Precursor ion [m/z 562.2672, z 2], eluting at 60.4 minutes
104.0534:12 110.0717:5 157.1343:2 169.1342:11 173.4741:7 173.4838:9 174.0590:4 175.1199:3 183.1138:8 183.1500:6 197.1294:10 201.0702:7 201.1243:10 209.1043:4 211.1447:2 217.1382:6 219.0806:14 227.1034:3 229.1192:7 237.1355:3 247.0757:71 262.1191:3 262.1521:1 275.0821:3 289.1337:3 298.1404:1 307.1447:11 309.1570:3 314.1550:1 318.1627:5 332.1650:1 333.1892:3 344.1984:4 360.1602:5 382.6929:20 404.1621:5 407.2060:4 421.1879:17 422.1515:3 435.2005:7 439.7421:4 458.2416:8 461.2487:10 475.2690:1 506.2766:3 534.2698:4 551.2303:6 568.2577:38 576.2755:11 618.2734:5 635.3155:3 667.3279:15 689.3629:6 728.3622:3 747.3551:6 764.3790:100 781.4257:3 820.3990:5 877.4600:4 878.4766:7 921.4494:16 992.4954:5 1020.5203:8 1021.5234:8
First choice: MDIPVFNC(cam)K
Estimated confidence: 99%
Calculated monoisotopic mass: 1122.5202 Da | Error: -0.3 ppm | Explained intensity: 67% | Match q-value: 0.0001 | Protein: Glutamine synthetase, type I (glnA, Q725N2) | Organism: Nitratidesulfovibrio vulgaris | Precursor neutral mass: 1122.520 Da
Fragment annotation: 307.1447 [y2 +C(cam)K] | 421.1879 [y3 +N] | 568.2577 [y4 +F] | 667.3279 [y5 +V] | 764.3790 [y6 +P] | 382.6929 [y6^2+] | 877.4600 [y7 +I] | 992.4954 [y8 +D] | 247.0757 [b2 +MD] | 360.1602 [b3 +I] | 289.1337 [y2-18] | 404.1621 [y3-17] | 551.2303 [y4-17] | 747.3551 [y6-17] | 219.0806 [a2] | 332.1650 [a3] | 169.1342 [PV-28 internal] | 183.1500 [IP-28 internal] | 197.1294 [PV internal] | 211.1447 [IP internal] | 262.1191 [FN internal] | 275.0821 [NC(cam) internal] | 344.1984 [PVF internal] | 422.1515 [FNC(cam) internal] | 458.2416 [PVFN internal] | 618.2734 [PVFNC(cam) internal] | 104.0534 [M immonium]
Probable second peptide in the scan: LDPEAHVTMIDQASR [z=3] - 175.1199 [y1] | 229.1192 [b2] | 262.1521 [y2] | 333.1892 [y3] | 461.2487 [y4] | 576.2755 [y5] | 689.3629 [y6] | 820.3990 [y7] | 921.4494 [y8] | 1020.5203 [y9]

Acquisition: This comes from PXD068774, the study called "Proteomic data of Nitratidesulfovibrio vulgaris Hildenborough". The sample was taken from Nitratidesulfovibrio vulgaris str. Hildenborough. Recorded for this sample: strain: Hildenborough DSM 644; material: whole cell pellet; treatment: no sulfamethoxazole; dose: 0 µM; medium: hydrogen, acetate, sulfate; time: day 31, late stationary phase; extract: tryptic digest of crude extract. Cleavage enzyme: trypsin. Acquisition: HCD on Orbitrap Fusion.